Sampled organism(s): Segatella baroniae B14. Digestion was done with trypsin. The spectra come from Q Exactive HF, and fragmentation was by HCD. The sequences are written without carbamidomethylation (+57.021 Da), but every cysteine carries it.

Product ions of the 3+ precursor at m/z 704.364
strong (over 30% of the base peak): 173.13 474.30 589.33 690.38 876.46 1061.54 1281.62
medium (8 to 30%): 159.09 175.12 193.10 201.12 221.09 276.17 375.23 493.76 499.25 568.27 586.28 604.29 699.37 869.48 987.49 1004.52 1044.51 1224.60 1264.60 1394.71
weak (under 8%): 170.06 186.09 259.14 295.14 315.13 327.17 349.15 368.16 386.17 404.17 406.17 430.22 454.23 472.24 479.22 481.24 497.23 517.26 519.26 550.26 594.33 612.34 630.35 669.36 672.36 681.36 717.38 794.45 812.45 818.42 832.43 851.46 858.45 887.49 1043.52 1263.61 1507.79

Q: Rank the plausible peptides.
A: SLSGSTALLGYGQWTDVVTR (confident, 99%)

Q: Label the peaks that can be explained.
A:
175.12	y1
276.17	y2
375.23	y3
474.30	y4
589.33	y5
690.38	y6
876.46	y7
1004.52	y8
1061.54	y9
1224.60	y10
1281.62	y11
1394.71	y12
1507.79	y13
201.12	b2
604.29	b7
717.38	b8
887.49	b10
259.14	y2-NH3
672.36	y6-H2O
858.45	y7-H2O
430.22	y7-NH3++
987.49	y8-NH3
493.76	y8-H2O++
1043.52	y9-H2O
1044.51	y9-NH3
1263.61	y11-H2O
1264.60	y11-NH3
586.28	b7-H2O
699.37	b8-H2O
812.45	b9-H2O
869.48	b10-H2O
173.13	a2
186.09	internal GQ
193.10	internal GY-CO
221.09	internal GY
349.15	internal YGQ
406.17	internal GYGQ
159.09	W immonium